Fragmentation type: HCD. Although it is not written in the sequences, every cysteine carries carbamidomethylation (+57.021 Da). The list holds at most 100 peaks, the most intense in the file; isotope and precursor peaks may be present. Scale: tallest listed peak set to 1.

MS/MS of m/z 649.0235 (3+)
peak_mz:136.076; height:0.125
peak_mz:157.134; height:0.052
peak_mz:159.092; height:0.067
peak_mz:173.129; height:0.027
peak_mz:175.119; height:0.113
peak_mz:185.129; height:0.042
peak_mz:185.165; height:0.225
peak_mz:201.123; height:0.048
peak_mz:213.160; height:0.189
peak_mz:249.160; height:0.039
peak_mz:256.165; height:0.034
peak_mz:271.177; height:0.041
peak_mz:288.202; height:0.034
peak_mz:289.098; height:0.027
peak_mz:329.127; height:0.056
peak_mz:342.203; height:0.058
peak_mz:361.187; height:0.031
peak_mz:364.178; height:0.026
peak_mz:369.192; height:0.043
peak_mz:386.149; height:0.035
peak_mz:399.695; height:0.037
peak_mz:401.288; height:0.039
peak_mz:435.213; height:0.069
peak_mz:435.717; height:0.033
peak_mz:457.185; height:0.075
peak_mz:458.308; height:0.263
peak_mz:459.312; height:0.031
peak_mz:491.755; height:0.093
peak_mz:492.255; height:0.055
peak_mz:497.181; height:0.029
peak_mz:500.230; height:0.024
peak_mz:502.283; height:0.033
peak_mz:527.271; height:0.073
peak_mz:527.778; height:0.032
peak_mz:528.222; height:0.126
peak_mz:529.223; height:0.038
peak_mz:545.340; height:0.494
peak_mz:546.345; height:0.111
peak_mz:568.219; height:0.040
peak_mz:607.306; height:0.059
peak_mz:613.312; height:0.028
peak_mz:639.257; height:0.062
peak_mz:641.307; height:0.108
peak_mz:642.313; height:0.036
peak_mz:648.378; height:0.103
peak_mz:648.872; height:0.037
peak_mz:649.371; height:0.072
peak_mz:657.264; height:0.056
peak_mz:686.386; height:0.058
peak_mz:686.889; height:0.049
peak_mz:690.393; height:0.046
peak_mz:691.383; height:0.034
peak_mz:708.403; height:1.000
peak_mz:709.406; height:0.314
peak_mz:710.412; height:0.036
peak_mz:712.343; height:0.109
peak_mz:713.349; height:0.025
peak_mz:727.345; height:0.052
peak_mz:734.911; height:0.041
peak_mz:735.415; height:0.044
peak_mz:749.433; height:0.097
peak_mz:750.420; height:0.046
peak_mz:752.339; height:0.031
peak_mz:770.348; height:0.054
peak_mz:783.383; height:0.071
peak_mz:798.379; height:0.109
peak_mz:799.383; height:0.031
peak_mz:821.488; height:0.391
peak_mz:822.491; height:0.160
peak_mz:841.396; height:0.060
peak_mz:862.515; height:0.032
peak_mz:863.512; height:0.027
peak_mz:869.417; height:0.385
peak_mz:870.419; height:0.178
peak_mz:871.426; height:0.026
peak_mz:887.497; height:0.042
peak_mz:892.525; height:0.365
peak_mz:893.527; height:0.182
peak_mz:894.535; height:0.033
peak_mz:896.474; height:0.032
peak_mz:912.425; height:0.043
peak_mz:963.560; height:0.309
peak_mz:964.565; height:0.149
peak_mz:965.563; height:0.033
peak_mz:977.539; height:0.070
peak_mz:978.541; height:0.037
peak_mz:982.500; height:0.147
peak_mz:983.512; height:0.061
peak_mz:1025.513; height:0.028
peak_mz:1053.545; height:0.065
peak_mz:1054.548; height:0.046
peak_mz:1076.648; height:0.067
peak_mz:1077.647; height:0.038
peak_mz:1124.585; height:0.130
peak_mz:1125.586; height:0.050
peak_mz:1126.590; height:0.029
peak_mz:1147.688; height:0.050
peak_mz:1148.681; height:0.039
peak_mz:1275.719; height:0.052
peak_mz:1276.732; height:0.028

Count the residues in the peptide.
The peptide has 19 residues.

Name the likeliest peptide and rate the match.
LVEPACGAALAAIYSGLLR
Reliability: 0.99

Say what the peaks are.
136.076 (Y immonium), 157.134 (internal AL-CO), 175.119 (y1), 185.129 (internal AL), 185.165 (a2), 213.160 (b2), 256.165 (internal AAL), 271.177 (y2-NH3), 288.202 (y2), 289.098 (internal ACG), 329.127 (internal PAC), 342.203 (b3), 386.149 (internal PACG), 401.288 (y3), 457.185 (internal PACGA), 458.308 (y4), 459.312 (y4 13C), 528.222 (internal PACGAA), 529.223 (internal PACGAA 13C), 545.340 (y5), 546.345 (y5 13C), 690.393 (y6-H2O), 691.383 (y6-NH3), 708.403 (y6), 709.406 (y6 13C), 710.412 (y6 13C2), 727.345 (b7), 798.379 (b8), 799.383 (b8 13C), 821.488 (y7), 822.491 (y7 13C), 869.417 (b9), 870.419 (b9 13C), 871.426 (b9 13C2), 892.525 (y8), 893.527 (y8 13C), 894.535 (y8 13C2), 963.560 (y9), 964.565 (y9 13C), 965.563 (y9 13C2), 982.500 (b10), 983.512 (b10 13C), 1053.545 (b11), 1054.548 (b11 13C), 1076.648 (y10), 1077.647 (y10 13C), 1124.585 (b12), 1125.586 (b12 13C), 1126.590 (b12 13C2), 1147.688 (y11)

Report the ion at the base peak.
Ion: y6. m/z: 708.403. Corresponds to the last 6 residues (YSGLLR), charge 1+.

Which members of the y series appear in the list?
y1, y2, y3, y4, y5, y6, y7, y8, y9, y10 and y11.

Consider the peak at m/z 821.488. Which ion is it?
At m/z 821.488: y7, corresponding to the last 7 residues (IYSGLLR), charge 1+.

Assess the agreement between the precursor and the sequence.
Calculation gives m/z 649.0240, hence an error of -0.8 ppm.